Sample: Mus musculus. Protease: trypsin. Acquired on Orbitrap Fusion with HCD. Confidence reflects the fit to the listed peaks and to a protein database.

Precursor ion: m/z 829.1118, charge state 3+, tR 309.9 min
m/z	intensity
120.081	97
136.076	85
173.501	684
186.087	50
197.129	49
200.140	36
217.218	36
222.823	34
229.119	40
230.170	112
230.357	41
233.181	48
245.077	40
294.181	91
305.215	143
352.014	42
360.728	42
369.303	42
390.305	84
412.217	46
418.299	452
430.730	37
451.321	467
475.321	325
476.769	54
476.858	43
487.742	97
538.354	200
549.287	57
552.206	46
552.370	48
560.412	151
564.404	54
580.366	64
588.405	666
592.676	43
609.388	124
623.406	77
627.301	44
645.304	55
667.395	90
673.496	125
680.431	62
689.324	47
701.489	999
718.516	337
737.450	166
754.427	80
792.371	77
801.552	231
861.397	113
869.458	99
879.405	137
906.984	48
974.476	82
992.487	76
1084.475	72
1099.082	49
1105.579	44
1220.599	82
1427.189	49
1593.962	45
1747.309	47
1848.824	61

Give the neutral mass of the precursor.
Applying (m/z − 1.00728) × 3 yields 2484.314 Da.

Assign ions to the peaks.
tag ion = 305.215; y1 = 451.321; b2 = 549.287; y2 = 580.366; y3 = 667.395; y4 = 754.427; b5 = 792.371; b6-H2O = 861.397; y5 = 869.458; b6 = 879.405; b7-H2O = 974.476; b7 = 992.487; b8 = 1105.579; b9 = 1220.599

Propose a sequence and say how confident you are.
(tmtpro)-EN(deam)GADSILDLGLLDSSEK(tmtpro)
Estimated confidence: very strong, 98%

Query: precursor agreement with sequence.
Calculated m/z 829.1104 implies an error of +1.7 ppm.

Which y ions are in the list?
y1, y2, y3, y4 and y5.